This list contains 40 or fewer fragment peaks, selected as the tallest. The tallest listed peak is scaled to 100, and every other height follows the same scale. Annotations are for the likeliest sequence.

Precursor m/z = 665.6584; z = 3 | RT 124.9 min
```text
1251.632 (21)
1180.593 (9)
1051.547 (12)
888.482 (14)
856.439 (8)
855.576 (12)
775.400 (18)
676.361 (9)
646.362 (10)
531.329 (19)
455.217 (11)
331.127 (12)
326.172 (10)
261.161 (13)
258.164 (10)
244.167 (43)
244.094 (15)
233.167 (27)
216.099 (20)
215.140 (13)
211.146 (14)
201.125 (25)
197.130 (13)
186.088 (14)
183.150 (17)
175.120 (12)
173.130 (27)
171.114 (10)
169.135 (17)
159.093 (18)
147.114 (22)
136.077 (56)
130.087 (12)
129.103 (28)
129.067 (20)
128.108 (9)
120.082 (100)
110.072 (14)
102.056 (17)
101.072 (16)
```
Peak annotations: y1+ (147.11), y4+ (531.33), y5+ (646.36), y6+ (775.40), y7+ (888.48), y8+ (1051.55), y9+ (1180.59), y10+ (1251.63), b2+ (216.10), b3+ (331.13), y1-H2O+ (129.10), y1-NH3+ (130.09), immonium Q (101.07), immonium E (102.06), immonium Y (136.08), immonium W (159.09)
Best candidate: TNDQWVAEYIEDLRDK, very high, 99%
PTMs: none
Chemical formula: C87H131N23O31
Calculated mass: 1993.9381 Da
Error: +7.6 ppm
Share of listed intensity explained: 40%
Bonds covered: 10 of 15
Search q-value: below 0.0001
Taxon: Candida albicans
Observed mass: 1993.953 Da
Order taken from the database: T1-N2, Q4-V6, L13-D15

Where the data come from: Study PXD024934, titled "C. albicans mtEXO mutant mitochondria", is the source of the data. The sample was obtained from Candida albicans. Recorded for this sample: material: isolated mitochondria; extract: FASP trypsin digest. Cleaved with trypsin. Instrument: LTQ Orbitrap Elite; fragmentation: HCD.